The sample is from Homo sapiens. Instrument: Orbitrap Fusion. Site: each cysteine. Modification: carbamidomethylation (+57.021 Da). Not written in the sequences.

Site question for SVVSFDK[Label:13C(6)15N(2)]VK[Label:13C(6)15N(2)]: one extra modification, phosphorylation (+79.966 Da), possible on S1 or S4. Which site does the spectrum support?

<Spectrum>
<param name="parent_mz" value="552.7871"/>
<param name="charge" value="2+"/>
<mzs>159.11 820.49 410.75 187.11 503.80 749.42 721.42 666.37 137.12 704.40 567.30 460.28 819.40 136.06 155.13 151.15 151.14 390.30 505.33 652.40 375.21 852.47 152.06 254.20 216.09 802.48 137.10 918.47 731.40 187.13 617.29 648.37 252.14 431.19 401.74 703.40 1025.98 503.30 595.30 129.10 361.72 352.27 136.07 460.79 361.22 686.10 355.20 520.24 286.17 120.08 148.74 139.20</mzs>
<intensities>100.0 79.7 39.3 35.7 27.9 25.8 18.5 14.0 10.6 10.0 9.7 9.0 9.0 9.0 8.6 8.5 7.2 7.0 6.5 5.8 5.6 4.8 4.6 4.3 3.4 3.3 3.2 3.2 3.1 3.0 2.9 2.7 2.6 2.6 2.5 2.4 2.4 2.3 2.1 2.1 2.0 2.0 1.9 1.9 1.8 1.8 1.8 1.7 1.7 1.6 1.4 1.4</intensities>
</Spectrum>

The modification resides on S4; written in full, SVVS[Phospho]FDK[Label:13C(6)15N(2)]VK[Label:13C(6)15N(2)]. For b2 at 187.11, y6 at 819.40 and y7 at 918.47, S4 gives a match and placement on S1 gives none.

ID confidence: almost certain, 99%
Marked peaks: 120.08 -> immonium F, 137.12 -> y1-H2O, 155.13 -> y1, 159.11 -> a2, 187.11 -> b2, 252.14 -> int DK[Label:13C(6)15N(2)], 254.20 -> y2, 286.17 -> b3, 355.20 -> b4-H3PO4, 361.22 -> y6-H3PO4^2, 390.30 -> y3, 410.75 -> y7-H3PO4^2, 460.28 -> y8-H3PO4^2, 460.79 -> y8-H3PO4^2+i, 503.80 -> prec-H3PO4^2, 505.33 -> y4, 617.29 -> b6-H3PO4, 652.40 -> y5, 721.42 -> y6-H3PO4, 819.40 -> y6, 820.49 -> y7-H3PO4, 852.47 -> b8-H3PO4, 918.47 -> y7